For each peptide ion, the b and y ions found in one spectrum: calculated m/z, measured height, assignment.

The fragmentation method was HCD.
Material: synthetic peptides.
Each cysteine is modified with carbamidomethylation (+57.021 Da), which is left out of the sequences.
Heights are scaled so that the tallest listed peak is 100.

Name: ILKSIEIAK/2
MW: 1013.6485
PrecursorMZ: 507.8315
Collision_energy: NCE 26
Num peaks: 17
147.113 20 y1
218.150 7 y2
227.175 29 b2
331.234 5 y3
355.270 4 b3
394.747 66 y7++
442.302 4 b4
451.289 38 y8++
460.277 4 y4
555.386 1 b5
573.361 8 y5
660.393 59 y6
684.429 5 b6
788.488 100 y7
797.513 4 b7
868.550 6 b8
901.572 18 y8

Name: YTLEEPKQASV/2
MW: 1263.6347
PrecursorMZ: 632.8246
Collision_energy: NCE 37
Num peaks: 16
118.086 20 y1
205.118 36 y2
265.118 48 b2
378.202 4 b3
404.214 13 y4
495.251 6 b8++
507.245 6 b4
532.309 18 y5
629.362 100 y6
636.288 3 b5
758.404 11 y7
887.447 9 y8
989.494 3 b8
1000.531 7 y9
1060.531 2 b9
1101.579 2 y10

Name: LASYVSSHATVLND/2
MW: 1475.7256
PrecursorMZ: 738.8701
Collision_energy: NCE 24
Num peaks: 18
134.045 5 y1
185.128 31 b2
248.088 100 y2
272.160 19 b3
361.172 62 y3
460.240 9 y4
509.254 7 b10++
534.292 11 b5
558.788 10 b11++
615.330 11 b12++
672.351 25 b13++
916.452 14 b9
943.448 22 y9
1017.500 27 b10
1042.516 10 y10
1116.568 61 b11
1229.652 52 b12
1292.612 14 y12

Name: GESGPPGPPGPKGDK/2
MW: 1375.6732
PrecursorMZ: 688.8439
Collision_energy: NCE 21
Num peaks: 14
147.113 6 y1
262.140 4 y2
319.161 16 y3
428.178 6 b5
523.785 51 y11++
552.296 37 y12++
582.252 8 b7
595.812 100 y13++
615.791 5 b14++
679.305 25 b8
795.436 15 y8
852.457 6 y9
949.510 17 y10
1230.575 18 b14

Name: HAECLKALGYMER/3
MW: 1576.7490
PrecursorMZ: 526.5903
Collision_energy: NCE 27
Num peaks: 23
175.119 14 y1
209.103 24 b2
304.162 2 y2
338.146 4 b3
384.689 5 y6++
405.700 51 b7++
420.208 2 y7++
435.202 9 y3
462.242 37 b8++
484.255 10 y8++
490.753 2 b9++
498.177 22 b4
598.265 16 y4
611.261 57 b5
620.812 6 y10++
655.287 100 y5
685.334 31 y11++
702.326 3 b12++
720.852 47 y12++
739.356 17 b6
768.371 63 y6
839.408 72 y7
967.503 9 y8

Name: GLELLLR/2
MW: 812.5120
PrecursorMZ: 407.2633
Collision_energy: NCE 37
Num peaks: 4
171.113 25 b2
175.119 100 y1
288.203 25 y2
401.287 31 y3

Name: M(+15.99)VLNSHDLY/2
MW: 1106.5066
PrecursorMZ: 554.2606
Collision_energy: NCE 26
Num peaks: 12
182.081 56 y1
247.111 53 b2
295.165 15 y2
360.195 24 b3
407.182 40 b7++
463.724 33 b8++
634.283 8 y5
748.326 35 y6
813.356 16 b7
861.410 100 y7
926.440 18 b8
960.479 16 y8

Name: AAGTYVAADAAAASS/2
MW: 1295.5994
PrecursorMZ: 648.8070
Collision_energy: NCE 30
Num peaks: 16
106.050 24 y1
143.081 25 b2
193.082 100 y2
200.103 15 b3
264.119 8 y3
301.151 34 b4
335.156 8 y4
464.214 18 b5
563.282 23 b6
634.320 20 b7
705.357 18 b8
820.384 20 b9
891.421 35 b10
962.458 38 b11
1033.495 18 b12
1104.532 8 b13

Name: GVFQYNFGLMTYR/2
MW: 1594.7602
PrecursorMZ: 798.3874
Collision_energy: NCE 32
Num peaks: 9
175.119 24 y1
439.230 8 y3
570.270 8 y4
740.376 53 y6
887.444 38 y7
1001.487 59 y8
1164.551 100 y9
1292.609 28 y10
1439.678 6 y11

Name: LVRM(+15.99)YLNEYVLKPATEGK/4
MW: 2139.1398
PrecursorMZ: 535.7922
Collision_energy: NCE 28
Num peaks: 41
147.113 7 y1
204.134 21 y2
213.160 9 b2
258.652 5 b4++
301.661 13 y6++
314.859 1 y9+++
333.177 2 y3
340.183 18 b5++
365.708 7 y7++
369.213 3 y10+++
369.261 2 b3
396.725 7 b6++
422.250 13 y8++
434.225 5 y4
453.747 8 b7++
471.785 25 y9++
505.262 5 y5
516.296 7 b4
518.268 18 b8++
553.316 53 y10++
591.303 3 y15+++
599.800 6 b9++
602.314 69 y6
617.838 28 y11++
643.336 36 y16+++
649.334 3 b10++
665.352 2 b17+++
674.859 100 y12++
676.359 29 y17+++
679.360 44 b5
730.409 15 y7
731.401 14 y13++
792.444 14 b6
843.493 23 y8
904.492 1 b15++
906.487 6 b7
942.562 9 y9
1035.529 5 b8
1105.625 4 y10
1198.593 3 b9
1297.661 2 b10

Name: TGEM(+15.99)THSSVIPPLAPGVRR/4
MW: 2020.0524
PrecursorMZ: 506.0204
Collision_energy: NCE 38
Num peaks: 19
159.076 14 b2
175.119 48 y1
289.184 11 y8+++
292.685 22 y5++
321.535 17 y9+++
328.204 14 y6++
384.746 11 y7++
433.272 89 y8++
481.798 100 y9++
538.340 5 y10++
584.363 35 y5
631.391 11 y12++
655.400 12 y6
674.907 18 y13++
768.484 13 y7
847.325 9 b8
865.537 13 y8
946.393 11 b9
962.589 10 y9